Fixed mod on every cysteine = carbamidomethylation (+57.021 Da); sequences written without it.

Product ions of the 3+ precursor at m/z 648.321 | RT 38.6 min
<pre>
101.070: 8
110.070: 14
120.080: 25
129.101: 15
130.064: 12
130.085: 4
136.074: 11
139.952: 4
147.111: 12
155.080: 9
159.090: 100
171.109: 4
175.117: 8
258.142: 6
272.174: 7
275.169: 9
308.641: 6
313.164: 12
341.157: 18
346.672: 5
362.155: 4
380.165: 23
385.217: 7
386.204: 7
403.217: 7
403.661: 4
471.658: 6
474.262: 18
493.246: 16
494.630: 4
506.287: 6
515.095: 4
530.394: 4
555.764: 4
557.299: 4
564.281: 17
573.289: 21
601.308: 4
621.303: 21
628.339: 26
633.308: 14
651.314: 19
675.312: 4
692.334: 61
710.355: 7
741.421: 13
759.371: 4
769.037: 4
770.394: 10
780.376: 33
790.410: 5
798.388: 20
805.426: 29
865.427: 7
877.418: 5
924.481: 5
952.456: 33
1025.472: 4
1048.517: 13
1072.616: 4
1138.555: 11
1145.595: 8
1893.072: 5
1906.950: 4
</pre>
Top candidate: NQHLASFPGWLAM[Oxidation]AQQK (confidence 99%)
Chemical formula: C87H131N25O24S; Monoisotopic mass: 1941.9520 Da; Matched intensity: 79%; Protein: FYVE and coiled-coil domain-containing protein 1 (FYCO1, Q9BQS8); Species: Homo sapiens; Observed mass: 1941.941 Da; Residues whose order the peaks leave open: N1-H3, A14-Q15
Labelled peaks:
| m/z | ion |
|---|---|
| 101.070 | immonium Q |
| 110.070 | immonium H |
| 120.080 | immonium F |
| 129.101 | y1-H2O |
| 130.085 | y1-NH3 |
| 147.111 | y1 |
| 155.080 | internal PG |
| 159.090 | immonium W |
| 258.142 | y2-NH3 |
| 275.169 | y2 |
| 341.157 | internal PGW |
| 346.672 | y6(2+) |
| 362.155 | b3-H2O |
| 380.165 | b3 |
| 385.217 | y3-H2O |
| 386.204 | y3-NH3 |
| 403.217 | y7(2+) |
| 474.262 | y4 |
| 493.246 | b4 |
| 557.299 | y5-CH4SO |
| 564.281 | b5 |
| 573.289 | y10(2+) |
| 621.303 | y5 |
| 628.339 | y6-CH4SO |
| 633.308 | b6-H2O |
| 651.314 | b6 |
| 675.312 | y6-NH3 |
| 692.334 | y6 |
| 741.421 | y7-CH4SO |
| 780.376 | b7-H2O |
| 798.388 | b7 |
| 805.426 | y7 |
| 877.418 | b8-H2O |
| 952.456 | b9 |
| 1048.517 | y9 |
| 1138.555 | b10 |

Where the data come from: Derived from Homo sapiens. Digested with trypsin. Fragmentation mode: HCD.